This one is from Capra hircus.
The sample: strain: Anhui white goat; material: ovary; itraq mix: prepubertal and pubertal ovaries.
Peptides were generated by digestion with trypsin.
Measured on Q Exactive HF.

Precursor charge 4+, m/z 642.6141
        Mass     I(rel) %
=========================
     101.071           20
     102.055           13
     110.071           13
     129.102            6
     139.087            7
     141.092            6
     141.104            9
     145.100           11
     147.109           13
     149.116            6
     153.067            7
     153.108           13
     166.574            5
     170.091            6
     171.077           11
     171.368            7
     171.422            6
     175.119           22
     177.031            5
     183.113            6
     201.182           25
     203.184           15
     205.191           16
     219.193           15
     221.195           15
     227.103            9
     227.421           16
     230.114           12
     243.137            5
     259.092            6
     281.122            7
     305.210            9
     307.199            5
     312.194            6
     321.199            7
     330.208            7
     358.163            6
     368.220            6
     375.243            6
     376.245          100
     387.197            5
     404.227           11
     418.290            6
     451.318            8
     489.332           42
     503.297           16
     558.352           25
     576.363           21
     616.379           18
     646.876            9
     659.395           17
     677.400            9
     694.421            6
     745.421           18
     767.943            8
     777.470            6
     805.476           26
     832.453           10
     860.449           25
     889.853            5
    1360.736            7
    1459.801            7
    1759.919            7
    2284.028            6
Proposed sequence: [iTRAQ8plex]-ALSTQVEELK[iTRAQ8plex]DELVTQR - 0.99
Modified residues: an iTRAQ 8-plex tag on the N-terminus and an iTRAQ 8-plex tag on K10
Backbone bonds with an ion: 14 of 16
Order not shown by the fragments: E8-L9, T15-Q16
What each peak is:
101.071,imm. Q
102.055,imm. E
175.119,y1
230.114,TQ internal
243.137,EL internal
259.092,EE internal
358.163,VEE internal
376.245,b1
387.197,y3-NH3
404.227,y3
489.332,b2
503.297,y4
558.352,b3-H2O
576.363,b3
616.379,y5
646.876,y8++
659.395,b4-H2O
677.400,b4
694.421,y9-H2O++
745.421,y6
767.943,y10++
805.476,b5
832.453,y11++
860.449,y7